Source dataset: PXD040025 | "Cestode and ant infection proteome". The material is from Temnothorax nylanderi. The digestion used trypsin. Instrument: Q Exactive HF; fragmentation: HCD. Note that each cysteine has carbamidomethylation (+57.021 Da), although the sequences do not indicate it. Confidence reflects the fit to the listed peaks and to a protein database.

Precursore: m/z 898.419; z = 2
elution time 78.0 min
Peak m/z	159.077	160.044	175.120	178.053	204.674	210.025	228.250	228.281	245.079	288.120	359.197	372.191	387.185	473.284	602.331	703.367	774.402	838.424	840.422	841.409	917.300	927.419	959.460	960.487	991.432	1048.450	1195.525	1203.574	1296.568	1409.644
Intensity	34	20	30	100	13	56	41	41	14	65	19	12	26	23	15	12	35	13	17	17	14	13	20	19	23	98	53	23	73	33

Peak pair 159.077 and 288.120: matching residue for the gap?
Peak-to-peak difference 129.043; matches glutamate (E), residue mass 129.043.

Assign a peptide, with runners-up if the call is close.
TGEVLTFGCNDEGALGR 99%

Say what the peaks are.
- b(2), 159.077
- y(1), 175.120
- int. DE, 245.079
- b(3), 288.120
- b(4), 387.185
- y(5), 473.284
- y(6), 602.331
- y(9), 991.432
- y(10), 1048.450
- y(11), 1195.525
- y(12), 1296.568
- y(13), 1409.644

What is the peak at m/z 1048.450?
At m/z 1048.450: y(10), corresponding to the last 10 residues (GCNDEGALGR), charge 1+.